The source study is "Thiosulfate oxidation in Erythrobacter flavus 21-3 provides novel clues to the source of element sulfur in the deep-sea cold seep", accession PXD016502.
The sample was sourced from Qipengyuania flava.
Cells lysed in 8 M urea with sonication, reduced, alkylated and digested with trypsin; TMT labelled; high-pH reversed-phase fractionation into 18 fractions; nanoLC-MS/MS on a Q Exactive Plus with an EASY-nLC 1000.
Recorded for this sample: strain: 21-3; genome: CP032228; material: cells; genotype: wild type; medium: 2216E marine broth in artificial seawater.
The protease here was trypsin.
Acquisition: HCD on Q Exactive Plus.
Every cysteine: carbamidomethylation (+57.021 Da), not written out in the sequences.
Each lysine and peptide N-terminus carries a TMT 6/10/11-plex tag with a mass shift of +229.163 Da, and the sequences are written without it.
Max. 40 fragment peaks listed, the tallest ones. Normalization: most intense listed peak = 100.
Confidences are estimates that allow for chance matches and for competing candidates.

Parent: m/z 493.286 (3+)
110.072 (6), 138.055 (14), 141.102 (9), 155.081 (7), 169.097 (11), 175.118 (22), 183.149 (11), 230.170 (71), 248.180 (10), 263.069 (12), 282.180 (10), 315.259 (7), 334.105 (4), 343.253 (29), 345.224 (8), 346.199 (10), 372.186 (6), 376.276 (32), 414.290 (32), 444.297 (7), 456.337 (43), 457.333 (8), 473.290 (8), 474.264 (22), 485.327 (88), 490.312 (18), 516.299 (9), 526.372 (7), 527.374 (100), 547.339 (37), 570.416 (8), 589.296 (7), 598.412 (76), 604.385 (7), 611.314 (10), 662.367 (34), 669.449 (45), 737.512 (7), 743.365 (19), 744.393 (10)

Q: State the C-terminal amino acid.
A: Lysine, K.

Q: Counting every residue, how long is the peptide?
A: A total of 10 residues.

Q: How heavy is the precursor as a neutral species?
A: A neutral mass of 1476.836 Da follows from (m/z − 1.00728) × 3.

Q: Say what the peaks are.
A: {"485.327": "b3", "598.412": "b4", "230.170": "whole tag", "669.449": "b5", "547.339": "y3", "662.367": "y4", "376.276": "y1", "414.290": "b2", "343.253": "b1", "490.312": "y2", "263.069": "M(+15.99)D internal", "457.333": "a3", "570.416": "a4", "473.290": "y2-NH3", "315.259": "a1", "334.105": "AM(+15.99)D internal"}

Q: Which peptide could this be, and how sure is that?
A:
1. LAALAM(+15.99)DGNK (0.99)

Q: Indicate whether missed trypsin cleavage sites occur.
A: No, none.

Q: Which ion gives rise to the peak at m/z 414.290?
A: At m/z 414.290: b2, corresponding to the first 2 residues (LA), charge 1+.